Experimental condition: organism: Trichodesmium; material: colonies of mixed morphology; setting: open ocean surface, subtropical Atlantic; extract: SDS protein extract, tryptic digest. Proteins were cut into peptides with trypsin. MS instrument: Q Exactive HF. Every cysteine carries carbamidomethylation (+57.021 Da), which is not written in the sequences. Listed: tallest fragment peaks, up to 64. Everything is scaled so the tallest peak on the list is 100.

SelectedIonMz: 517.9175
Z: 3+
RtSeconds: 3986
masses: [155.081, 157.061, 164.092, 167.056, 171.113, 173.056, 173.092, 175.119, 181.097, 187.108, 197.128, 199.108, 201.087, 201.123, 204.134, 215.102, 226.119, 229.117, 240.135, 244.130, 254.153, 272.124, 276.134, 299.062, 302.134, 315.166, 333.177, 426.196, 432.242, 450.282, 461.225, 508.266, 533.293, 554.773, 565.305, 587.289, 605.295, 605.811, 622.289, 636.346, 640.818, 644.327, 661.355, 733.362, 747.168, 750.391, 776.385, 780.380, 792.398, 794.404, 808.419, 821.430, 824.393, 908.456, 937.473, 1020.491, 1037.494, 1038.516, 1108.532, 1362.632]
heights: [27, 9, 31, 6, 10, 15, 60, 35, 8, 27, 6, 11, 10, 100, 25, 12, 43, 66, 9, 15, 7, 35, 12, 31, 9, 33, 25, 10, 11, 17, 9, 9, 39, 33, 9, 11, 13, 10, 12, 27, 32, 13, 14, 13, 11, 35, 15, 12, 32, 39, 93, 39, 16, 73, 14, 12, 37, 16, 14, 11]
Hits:
#1 GDVATAESANADRFK | 0.99
PTMs: none
Molecular formula: C64H102N20O25
Theoretical neutral mass: 1550.7325 Da
Error: -1.2 ppm
Observed mass: 1550.731 Da
Fragment annotation: 450.282 is y3, 565.305 is y4, 636.346 is y5, 750.391 is y6, 821.430 is y7, 908.456 is y8, 1037.494 is y9, 1108.532 is y10, 554.773 is y10(2+), 605.295 is y11(2+), 640.818 is y12(2+), 173.056 is b2, 272.124 is b3, 733.362 is y6-17, 1020.491 is y9-17, 426.196 is b5-18, 244.130 is a3, 302.134 is internal TAE